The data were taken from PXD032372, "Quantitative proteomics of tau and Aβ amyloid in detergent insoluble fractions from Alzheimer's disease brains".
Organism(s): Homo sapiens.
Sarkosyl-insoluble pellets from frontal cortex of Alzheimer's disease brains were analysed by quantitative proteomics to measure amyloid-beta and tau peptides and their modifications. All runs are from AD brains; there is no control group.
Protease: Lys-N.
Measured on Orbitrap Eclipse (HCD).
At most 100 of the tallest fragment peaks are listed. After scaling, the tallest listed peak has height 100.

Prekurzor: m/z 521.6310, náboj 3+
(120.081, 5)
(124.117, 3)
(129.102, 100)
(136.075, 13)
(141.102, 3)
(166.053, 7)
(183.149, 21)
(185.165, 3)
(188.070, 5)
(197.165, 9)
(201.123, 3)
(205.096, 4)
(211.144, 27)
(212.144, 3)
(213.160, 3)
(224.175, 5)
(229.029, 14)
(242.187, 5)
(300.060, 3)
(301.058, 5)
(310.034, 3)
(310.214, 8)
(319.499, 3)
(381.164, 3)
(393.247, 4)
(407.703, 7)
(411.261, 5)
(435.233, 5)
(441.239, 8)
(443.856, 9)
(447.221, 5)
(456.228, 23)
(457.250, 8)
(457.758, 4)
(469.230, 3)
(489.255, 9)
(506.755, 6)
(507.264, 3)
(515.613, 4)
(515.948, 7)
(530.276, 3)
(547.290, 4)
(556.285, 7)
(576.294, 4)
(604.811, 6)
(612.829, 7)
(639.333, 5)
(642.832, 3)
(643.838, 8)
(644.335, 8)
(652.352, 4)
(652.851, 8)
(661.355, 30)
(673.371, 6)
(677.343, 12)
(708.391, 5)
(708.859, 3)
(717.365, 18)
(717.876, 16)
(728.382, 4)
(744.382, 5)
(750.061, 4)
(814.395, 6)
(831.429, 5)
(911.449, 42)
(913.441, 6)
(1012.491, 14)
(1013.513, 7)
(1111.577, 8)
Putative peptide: KLPLVTPHTQC(cam)RL (prob. 99%)
PTMs: carbamidomethylation on C11
Chemical formula: C69H119N21O18S
Theoretical neutral mass: 1561.8763 Da
Precursor mass error: -3.3 ppm
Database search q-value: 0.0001
Source protein: 26S proteasome regulatory subunit 4 (PSMC1, P62191)
Residues: 48-60
Taxon: Homo sapiens
Residues the ladder does not order: K1-L2, Q10-L13
Ion assignments:
- 576.294: y4
- 677.343: y5
- 814.395: y6
- 407.703: y6++
- 911.449: y7
- 456.228: y7++
- 1012.491: y8
- 506.755: y8++
- 1111.577: y9
- 556.285: y9++
- 612.829: y10++
- 661.355: y11++
- 441.239: y11+++
- 242.187: b2
- 447.221: y7-H2O++
- 547.290: y9-H2O++
- 652.352: y11-H2O++
- 652.851: y11-NH3++
- 224.175: b2-H2O
- 515.948: precursor-NH3+++
- 310.214: internal-PLV
- 411.261: internal-PLVT
- 435.233: internal-VTPH